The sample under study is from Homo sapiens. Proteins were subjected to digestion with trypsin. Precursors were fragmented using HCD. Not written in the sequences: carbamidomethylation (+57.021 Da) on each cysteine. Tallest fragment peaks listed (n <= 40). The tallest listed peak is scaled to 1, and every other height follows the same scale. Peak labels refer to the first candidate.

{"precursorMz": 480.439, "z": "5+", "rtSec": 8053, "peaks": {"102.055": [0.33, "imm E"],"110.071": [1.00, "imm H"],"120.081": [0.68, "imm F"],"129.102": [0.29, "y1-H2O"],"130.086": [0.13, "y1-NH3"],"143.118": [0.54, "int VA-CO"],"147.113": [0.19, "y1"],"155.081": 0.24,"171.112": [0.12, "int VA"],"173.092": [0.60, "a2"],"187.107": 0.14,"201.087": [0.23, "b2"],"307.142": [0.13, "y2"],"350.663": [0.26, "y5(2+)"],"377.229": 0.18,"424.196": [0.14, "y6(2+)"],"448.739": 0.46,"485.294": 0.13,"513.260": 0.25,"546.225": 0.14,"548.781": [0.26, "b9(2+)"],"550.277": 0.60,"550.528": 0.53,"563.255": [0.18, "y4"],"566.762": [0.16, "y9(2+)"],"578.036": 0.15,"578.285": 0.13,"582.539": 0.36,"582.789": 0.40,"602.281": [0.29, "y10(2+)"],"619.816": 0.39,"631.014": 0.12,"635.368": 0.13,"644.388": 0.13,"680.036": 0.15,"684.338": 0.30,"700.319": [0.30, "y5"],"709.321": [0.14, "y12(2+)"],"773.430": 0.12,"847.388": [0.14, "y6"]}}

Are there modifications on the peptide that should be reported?
No, none to report.

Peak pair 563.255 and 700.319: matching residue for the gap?
A gap of 137.064 fits histidine (H), residue mass 137.059.

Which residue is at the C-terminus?
Residue: lysine (K).

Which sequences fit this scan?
{"AEVRLQFHDVAGDIFHQQCK": "99%"}

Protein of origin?
Glucose-6-phosphate 1-dehydrogenase (G6PD, P11413), residues 367 to 386.

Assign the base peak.
m/z 110.071 is due to imm H, that is, the immonium ion of histidine.

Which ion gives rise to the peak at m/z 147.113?
m/z 147.113 is assigned as y1, that is, the last residue (K), charge 1+.

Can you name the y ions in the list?
y1, y2, y4, y5, y6, y9, y10 and y12.